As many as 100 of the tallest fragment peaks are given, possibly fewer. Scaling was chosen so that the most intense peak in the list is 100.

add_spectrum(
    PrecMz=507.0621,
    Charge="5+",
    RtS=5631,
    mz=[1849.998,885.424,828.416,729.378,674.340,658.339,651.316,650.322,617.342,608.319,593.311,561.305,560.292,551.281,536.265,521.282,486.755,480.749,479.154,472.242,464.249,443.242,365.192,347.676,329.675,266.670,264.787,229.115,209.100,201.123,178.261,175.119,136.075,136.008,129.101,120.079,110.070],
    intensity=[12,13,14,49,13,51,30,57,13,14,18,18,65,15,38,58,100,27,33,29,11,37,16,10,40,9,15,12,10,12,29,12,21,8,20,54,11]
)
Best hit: LKDNHATYQLDLFSGVAHGFAAR
Confidence in the match: confident
Theoretical neutral mass: 2530.2717 Da
Intensity explained: 68%
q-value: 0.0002
Residues whose order the peaks leave open: L1-H5, A6-Y8, G15-V16, G19-A22
Fragment ions: 110.070: imm(H), 120.079: imm(F), 136.075: imm(Y), 175.119: y1, 329.675: y6++, 365.192: y7++, 443.242: y9++, 472.242: b8++, 486.755: y10++, 521.282: y5, 536.265: b9++, 551.281: y11-H2O++, 560.292: y11++, 608.319: b5, 650.322: b11++, 658.339: y6, 674.340: y13++, 729.378: y7

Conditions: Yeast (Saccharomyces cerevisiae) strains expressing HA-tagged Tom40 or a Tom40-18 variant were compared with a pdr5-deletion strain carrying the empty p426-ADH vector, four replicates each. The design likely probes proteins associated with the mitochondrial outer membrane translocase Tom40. Conditions of this sample: organism: Saccharomyces cerevisiae. The protease here was trypsin. Tandem mass spectra were obtained by HCD.